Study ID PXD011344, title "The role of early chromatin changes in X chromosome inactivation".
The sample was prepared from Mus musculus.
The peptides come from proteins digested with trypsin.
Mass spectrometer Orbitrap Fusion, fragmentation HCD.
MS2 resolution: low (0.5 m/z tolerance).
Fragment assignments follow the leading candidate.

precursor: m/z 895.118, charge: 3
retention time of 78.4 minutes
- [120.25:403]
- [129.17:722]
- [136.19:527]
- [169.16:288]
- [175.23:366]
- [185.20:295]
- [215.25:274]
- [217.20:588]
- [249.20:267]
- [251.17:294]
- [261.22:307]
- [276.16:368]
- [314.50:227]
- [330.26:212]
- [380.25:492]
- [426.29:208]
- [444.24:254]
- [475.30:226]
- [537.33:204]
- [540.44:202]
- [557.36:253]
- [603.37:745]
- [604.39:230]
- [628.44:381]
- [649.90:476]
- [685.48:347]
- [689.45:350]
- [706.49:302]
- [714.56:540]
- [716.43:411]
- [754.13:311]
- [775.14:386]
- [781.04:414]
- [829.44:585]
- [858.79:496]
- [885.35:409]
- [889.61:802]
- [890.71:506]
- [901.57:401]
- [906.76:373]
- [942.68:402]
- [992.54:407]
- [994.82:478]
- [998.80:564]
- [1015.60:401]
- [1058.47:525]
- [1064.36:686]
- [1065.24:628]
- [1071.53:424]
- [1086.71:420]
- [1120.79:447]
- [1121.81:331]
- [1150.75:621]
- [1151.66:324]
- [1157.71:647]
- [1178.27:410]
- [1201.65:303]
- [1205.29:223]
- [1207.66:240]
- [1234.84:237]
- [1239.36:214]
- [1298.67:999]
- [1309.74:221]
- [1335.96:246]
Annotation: 129.17 y1-H2O+ | 136.19 Imm-Y | 217.20 b2+ | 261.22 y2+ | 330.26 b3+ | 426.29 b4-H2O+ | 444.24 b4+ | 537.33 y4+ | 540.44 b5-NH3+ | 557.36 b5+ | 649.90 b17+++ | 714.56 b12++ | 994.82 y9+ | 998.80 y17++ | 1064.36 y18++ | 1120.79 y19++ | 1157.71 y10+ | 1298.67 y22++
Best hit: SELNLMVEKMDHVYGLSTVYLNK (confident)
Modified residues: none | Formula: C119H191N29O37S2 | Explained intensity: 32% | Cleavages seen: 12 of 22 | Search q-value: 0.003 | Taxon: Mus musculus | Measured neutral mass: 2682.332 Da | Residues the ladder does not order: V7-H12, G15-S17, T18-V19, Y20-L21, N22-K23